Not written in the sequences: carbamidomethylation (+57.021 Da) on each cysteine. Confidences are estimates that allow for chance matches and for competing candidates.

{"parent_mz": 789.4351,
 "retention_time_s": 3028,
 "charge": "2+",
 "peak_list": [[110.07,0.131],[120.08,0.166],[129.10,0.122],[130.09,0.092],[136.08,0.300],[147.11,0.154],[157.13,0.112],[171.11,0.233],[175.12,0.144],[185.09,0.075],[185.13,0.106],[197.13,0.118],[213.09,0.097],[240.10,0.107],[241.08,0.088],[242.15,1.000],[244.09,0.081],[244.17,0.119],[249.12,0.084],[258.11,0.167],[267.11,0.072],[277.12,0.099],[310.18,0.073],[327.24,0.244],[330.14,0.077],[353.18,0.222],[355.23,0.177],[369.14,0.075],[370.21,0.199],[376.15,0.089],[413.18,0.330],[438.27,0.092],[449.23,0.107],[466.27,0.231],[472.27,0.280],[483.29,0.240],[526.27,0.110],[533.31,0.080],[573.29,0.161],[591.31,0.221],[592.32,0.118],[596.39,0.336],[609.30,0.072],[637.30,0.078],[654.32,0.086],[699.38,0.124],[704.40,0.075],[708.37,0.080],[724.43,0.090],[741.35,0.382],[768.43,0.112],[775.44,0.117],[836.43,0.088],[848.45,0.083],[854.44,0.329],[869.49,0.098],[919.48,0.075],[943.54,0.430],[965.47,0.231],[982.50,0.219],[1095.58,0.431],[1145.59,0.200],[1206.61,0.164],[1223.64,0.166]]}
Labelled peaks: y_3+ +HEQ = 413.18 | y_4+ +L = 526.27 | y_5+ +Q = 654.32 | y_6+ +S = 741.35 | y_7+ +L = 854.44 | y_8+ +Q = 982.50 | y_9+ +L = 1095.58 | y_10+ +Q = 1223.64 | b_2+ +IG = 171.11 | b_3+ +A = 242.15 | b_4+ +L = 355.23 | b_5+ +Q = 483.29 | b_6+ +L = 596.39 | b_7+ +Q = 724.43 | y_2-H2O+ = 258.11 | y_5-NH3+ = 637.30 | y_7-H2O+ = 836.43 | y_8-NH3+ = 965.47 | y_10-NH3+ = 1206.61 | b_5-NH3+ = 466.27 | a_4+ = 327.24 | int AL-CO = 157.13 | int AL = 185.13 | int HE = 267.11 | int QLQ = 370.21 | H immonium = 110.07
Top hit: IGALQLQLSQLHEQ
P(correct): 0.99
Could also be: none close
Modifications: none; Chemical formula: C69H116N20O22; Calculated mass: 1576.8573 Da; Error: -1.1 ppm; Cleavages seen: 10 of 13; Order not shown by the fragments: I1-G2, H12-Q14

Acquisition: The sample was taken from Homo sapiens. Fragmentation: HCD.